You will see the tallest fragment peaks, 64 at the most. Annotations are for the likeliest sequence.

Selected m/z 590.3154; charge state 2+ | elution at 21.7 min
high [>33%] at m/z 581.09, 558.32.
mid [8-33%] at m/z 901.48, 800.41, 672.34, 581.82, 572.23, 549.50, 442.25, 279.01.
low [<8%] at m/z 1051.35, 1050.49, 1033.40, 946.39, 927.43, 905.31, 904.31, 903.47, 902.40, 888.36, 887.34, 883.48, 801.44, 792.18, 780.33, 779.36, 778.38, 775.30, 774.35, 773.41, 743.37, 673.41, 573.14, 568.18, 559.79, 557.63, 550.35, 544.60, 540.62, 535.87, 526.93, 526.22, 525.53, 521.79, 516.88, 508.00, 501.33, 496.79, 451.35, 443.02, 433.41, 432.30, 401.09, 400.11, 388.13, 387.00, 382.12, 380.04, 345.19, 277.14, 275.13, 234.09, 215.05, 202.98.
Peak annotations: 275.13 is y2, 388.13 is y3, 501.33 is y4, 672.34 is y6, 743.37 is y7, 800.41 is y8, 901.48 is y9, 451.35 is y9^2, 279.01 is b2, 380.04 is b3, 792.18 is b8, 905.31 is b9, 1033.40 is b10, 883.48 is y9-H2O, 442.25 is y9-H2O^2, 774.35 is b8-H2O, 887.34 is b9-H2O, 888.36 is b9-NH3, 581.09 is precursor-H2O^2, 673.41 is y6 iso1, 801.44 is y8 iso1, 902.40 is y9 iso1
Plausible peptides:
* M[Oxidation]MTGAGNILKK (fairly high)
* MM[Oxidation]TGAGNILKK (very low)
Positional isomers that this scan does not fully resolve.
PTMs: oxidation on M1
Molecular formula: C49H90N14O15S2
Intensity explained: 42%
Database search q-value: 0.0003

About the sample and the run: Sample conditions: run type: standard; material: synthetic tryptic peptide pool. The spectra come from Orbitrap Fusion ETD, and fragmentation was by CID. Fragment m/z values are accurate only to about 0.5. Sample: chemically synthesised peptides.